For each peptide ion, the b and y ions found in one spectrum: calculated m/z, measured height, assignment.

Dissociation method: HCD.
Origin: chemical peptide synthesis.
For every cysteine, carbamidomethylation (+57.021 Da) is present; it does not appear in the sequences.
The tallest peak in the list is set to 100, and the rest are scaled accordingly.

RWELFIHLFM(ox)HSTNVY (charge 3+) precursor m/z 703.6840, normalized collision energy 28
182.0812 54 y1
281.1496 28 y2
472.2303 11 b3
491.7665 96 b7++
548.3085 34 b8++
585.3143 16 b4
621.8428 18 b9++
695.3605 46 b10++
732.3828 51 b5
763.8899 22 b11++
807.4059 41 b12++
845.4669 87 b6
857.9297 14 b13++
883.9322 27 y14++
914.9512 100 b14++
964.4854 26 b15++
982.5258 16 b7
1014.4349 14 y8
1095.6099 9 b8
1127.5190 9 y9
1242.6782 9 b9

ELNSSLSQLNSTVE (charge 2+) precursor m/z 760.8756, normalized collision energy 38
148.0604 100 y1
243.1339 40 b2
247.1288 68 y2
357.1768 29 b3
444.2089 14 b4
531.2409 19 b5
644.3250 18 b6

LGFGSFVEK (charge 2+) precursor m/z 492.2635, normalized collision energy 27
147.1128 5 y1
171.1128 31 b2
276.1554 7 y2
305.1658 1 y5++
318.1812 4 b3
375.2238 5 y3
407.2107 31 y7++
435.7214 1 y8++
462.2347 1 b5
522.2922 5 y4
609.3243 13 y5
666.3457 63 y6
708.3715 1 b7
813.4141 54 y7
837.4141 1 b8
870.4356 100 y8

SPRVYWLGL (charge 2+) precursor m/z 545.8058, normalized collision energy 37
132.1019 62 y1
189.1234 60 y2
302.2074 3 y3
341.1932 12 b3
440.2616 13 b4
451.7478 2 b7++
603.3250 54 b5
789.4042 100 b6
902.4883 25 b7
959.5098 18 b8

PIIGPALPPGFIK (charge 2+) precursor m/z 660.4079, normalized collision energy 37
147.1128 6 y1
211.1441 57 b2
260.1969 4 y2
324.2282 4 b3
329.6998 1 y6++
381.2496 5 b4
407.2653 4 y3
464.2867 2 y4
470.2867 2 y9++
549.3395 4 b6
561.3395 11 y5
658.3923 100 y6
662.4236 3 b7
771.4763 7 y7
842.5134 2 y8
939.5662 10 y9
996.5877 14 y10
1109.6718 7 y11

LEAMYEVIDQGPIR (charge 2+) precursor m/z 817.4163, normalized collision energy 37
175.1190 19 y1
243.1339 100 b2
314.1711 77 b3
385.2558 7 y3
442.2773 21 y4
445.2115 2 b4
570.3358 95 y5
608.2748 1 b5
685.3628 33 y6
798.4468 47 y7
897.5153 51 y8
1026.5579 51 y9
1189.6212 55 y10
1320.6616 19 y11
1391.6987 20 y12
1520.7413 1 y13

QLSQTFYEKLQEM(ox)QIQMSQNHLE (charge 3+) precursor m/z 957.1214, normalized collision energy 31
242.1499 100 b2
329.1819 21 b3
398.2034 31 y3
727.3369 54 y6
748.3750 18 b12++
858.3774 60 y7
986.4360 78 y8
1099.5200 54 y9
1227.5786 20 y10

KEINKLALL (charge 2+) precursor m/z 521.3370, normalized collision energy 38
132.1019 60 y1
245.1860 100 y2
258.1448 39 b2
307.1870 3 b5++
316.2231 3 y3
363.7291 22 b6++
371.2289 59 b3
399.2476 37 b7++
455.7896 9 b8++
485.2718 51 b4
557.4021 22 y5
613.3668 82 b5
671.4450 23 y6
726.4509 41 b6
784.5291 15 y7
797.4880 71 b7
910.5720 13 b8
913.5717 9 y8

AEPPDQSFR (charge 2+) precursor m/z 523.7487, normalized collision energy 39
175.1190 11 y1
201.0870 11 b2
322.1874 2 y2
375.1825 45 y6++
409.2194 7 y3
423.7089 63 y7++
537.2780 41 y4
652.3049 33 y5
749.3577 100 y6
846.4105 32 y7